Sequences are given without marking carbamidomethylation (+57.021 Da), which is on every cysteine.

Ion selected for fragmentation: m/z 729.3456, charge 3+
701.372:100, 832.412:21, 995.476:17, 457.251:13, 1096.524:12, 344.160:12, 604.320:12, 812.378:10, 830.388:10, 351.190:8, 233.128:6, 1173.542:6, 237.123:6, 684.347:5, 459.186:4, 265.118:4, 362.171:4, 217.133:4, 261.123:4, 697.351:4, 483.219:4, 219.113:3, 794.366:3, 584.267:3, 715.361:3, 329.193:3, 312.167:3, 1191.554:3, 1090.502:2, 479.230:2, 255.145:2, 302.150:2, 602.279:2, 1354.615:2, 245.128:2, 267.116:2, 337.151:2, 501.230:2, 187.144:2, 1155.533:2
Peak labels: 329.19: y3 +GPR; 457.25: y5 +GA; 604.32: y6 +F; 701.37: y7 +P; 351.19: y7^2+; 832.41: y8 +M; 995.48: y9 +Y; 1096.52: y10 +T; 501.23: b4; 602.28: b5 +T; 715.36: b6 +I; 830.39: b7 +D; 1090.50: b9 +PY; 1191.55: b10 +T; 1354.62: b11 +Y; 255.15: y2-NH3; 312.17: y3-NH3; 684.35: y7-NH3; 483.22: b4-H2O; 584.27: b5-H2O; 697.35: b6-H2O; 812.38: b7-H2O; 1173.54: b10-H2O; 217.13: int(PF-CO); 233.13: int(PY-CO); 237.12: int(YT-CO); 245.13: int(PF); 261.12: int(PY); 265.12: int(YT); 302.15: int(PFG); 344.16: int(PYT-H2O); 362.17: int(PYT)
Possible identities:
* ENKETIDPYTYMPFGAGPR: very high, 99%
Calculated monoisotopic mass: 2185.0150 Da
Precursor error: -0.0 ppm
Explained intensity: 93%
Bonds covered: 11 of 18
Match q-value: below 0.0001
Order not shown by the fragments: E1-E4, P8-Y9, G15-A16, G17-R19

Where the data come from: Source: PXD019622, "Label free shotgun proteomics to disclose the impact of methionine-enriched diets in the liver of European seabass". Material from Dicentrarchus labrax was analysed. Protein digestion was performed with trypsin. What were the spectra measured on? Q Exactive.